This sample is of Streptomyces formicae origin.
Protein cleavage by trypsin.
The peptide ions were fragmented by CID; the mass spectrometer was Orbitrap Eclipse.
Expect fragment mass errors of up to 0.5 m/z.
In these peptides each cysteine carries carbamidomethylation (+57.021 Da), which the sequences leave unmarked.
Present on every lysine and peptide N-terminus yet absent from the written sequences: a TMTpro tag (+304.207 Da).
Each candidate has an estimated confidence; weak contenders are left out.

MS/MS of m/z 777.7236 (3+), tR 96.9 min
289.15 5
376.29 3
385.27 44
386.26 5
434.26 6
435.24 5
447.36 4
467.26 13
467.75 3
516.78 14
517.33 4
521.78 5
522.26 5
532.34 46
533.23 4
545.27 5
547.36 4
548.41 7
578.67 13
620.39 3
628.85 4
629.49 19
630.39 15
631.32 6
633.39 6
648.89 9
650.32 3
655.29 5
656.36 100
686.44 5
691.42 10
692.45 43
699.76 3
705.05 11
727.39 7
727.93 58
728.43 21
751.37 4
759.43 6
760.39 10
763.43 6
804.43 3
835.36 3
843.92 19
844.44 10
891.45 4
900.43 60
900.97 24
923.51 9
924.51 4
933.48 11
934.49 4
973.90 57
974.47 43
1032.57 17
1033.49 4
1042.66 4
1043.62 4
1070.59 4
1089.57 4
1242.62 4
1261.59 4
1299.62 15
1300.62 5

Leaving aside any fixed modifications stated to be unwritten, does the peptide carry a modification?
No modifications to list.

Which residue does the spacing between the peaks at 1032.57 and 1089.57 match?
The two peaks differ by 57.00; this matches glycine (G), residue mass 57.02.

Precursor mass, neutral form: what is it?
The m/z less the proton mass (1.00728), all multiplied by 3, is 2330.149 Da.

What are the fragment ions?
900.43 b15 2+ | 973.90 b16 2+ | 532.34 y4 | 385.27 y3 | 843.92 b14 2+ | 1032.57 b8 | 1299.62 y11 | 516.78 b8 2+ | 467.26 b7 2+ | 705.05 b12 2+ | 933.48 b7 | 760.39 y6 | 923.51 y7 | 633.39 b4 | 545.27 b9 2+ | 386.26 y3 13C | 1300.62 y11 13C | 533.23 y4 13C | 1261.59 b11 | 1033.49 b8 13C | 1070.59 y8 | 1242.62 y10 | 447.36 b2 | 924.51 y7 13C | 1089.57 b9 | 934.49 b7 13C | 891.45 b15-H2O 2+ | 376.29 b1 | 804.43 b6 | 650.32 y11 2+

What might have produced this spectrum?
AAGEGNEVGGDFYDLFPIR
Match probability: 0.99
Lower-ranked matches: none found